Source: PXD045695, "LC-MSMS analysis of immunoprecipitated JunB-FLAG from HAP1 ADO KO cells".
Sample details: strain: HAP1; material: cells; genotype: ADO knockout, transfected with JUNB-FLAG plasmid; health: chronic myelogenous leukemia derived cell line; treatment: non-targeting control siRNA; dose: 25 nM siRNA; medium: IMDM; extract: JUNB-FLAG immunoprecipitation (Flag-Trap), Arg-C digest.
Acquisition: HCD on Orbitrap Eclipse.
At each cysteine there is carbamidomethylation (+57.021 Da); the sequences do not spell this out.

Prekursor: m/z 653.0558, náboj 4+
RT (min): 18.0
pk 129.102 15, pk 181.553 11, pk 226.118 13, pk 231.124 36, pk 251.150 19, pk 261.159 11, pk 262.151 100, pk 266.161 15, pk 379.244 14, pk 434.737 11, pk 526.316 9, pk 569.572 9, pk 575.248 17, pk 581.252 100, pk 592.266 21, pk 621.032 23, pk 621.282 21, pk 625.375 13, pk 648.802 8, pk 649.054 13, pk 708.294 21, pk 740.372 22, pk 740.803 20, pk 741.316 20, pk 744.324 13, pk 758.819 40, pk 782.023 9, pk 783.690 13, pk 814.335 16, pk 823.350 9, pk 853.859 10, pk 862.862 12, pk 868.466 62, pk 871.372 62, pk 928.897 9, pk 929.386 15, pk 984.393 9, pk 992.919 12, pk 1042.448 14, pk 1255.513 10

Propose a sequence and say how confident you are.
KHLFVQDPQTCKCSCKNTDSR [confident]

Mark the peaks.
m/z 226.12: int(PQ)
m/z 251.15: int(HL)
m/z 261.16: int(LF)
m/z 262.15: y2+
m/z 266.16: b2+
m/z 379.24: b3+
m/z 434.74: b7++
m/z 526.32: b4+
m/z 575.25: y5-NH3+
m/z 581.25: y14+++
m/z 592.27: y5+
m/z 621.03: y20++++
m/z 621.28: y20++++ M+1
m/z 625.38: b5+
m/z 648.80: parent-NH3++++
m/z 649.05: parent-NH3++++ M+1
m/z 708.29: y11++
m/z 744.32: y18+++
m/z 758.82: y12++
m/z 782.02: y19+++
m/z 814.34: y13-NH3++
m/z 862.86: y14-NH3++
m/z 868.47: b7+
m/z 871.37: y14++
m/z 928.90: y15++
m/z 984.39: y16-NH3++
m/z 992.92: y16++
m/z 1042.45: y17++